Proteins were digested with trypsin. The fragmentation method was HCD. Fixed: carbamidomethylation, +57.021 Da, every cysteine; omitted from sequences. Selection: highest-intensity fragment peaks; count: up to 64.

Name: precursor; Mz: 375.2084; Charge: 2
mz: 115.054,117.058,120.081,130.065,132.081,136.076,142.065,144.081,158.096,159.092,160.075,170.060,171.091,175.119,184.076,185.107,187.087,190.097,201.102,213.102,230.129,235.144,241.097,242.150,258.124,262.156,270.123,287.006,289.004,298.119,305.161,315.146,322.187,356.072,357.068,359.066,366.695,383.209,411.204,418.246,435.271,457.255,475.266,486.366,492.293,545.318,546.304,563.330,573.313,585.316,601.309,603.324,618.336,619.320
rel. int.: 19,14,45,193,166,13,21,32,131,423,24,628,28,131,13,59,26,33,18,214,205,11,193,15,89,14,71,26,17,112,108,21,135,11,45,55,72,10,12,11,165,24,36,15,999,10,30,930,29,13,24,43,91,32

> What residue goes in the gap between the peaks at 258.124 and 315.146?
Here the gap is 57.022, a match for glycine (G) with its residue mass of 57.021.

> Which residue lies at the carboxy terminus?
Arginine (R)

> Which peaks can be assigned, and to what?
492.293 y4 | 563.330 y5 | 159.092 imm(W) | 230.129 a2 | 435.271 y3 | 322.187 y2 | 175.119 y1 | 305.161 y2-NH3 | 258.124 b2 | 366.695 precursor-NH3++ | 120.081 imm(F) | 475.266 y4-NH3 | 546.304 y5-NH3 | 315.146 b3 | 242.150 int(AGI) | 418.246 y3-NH3

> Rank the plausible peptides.
1. WAGIFR (0.99)

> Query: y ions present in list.
y1, y2, y3, y4 and y5.

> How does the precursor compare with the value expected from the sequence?
m/z (calc) = 375.2083; error = +0.3 ppm.

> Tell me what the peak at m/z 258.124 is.
m/z 258.124 is b2: the first 2 residues (WA), charge 1+.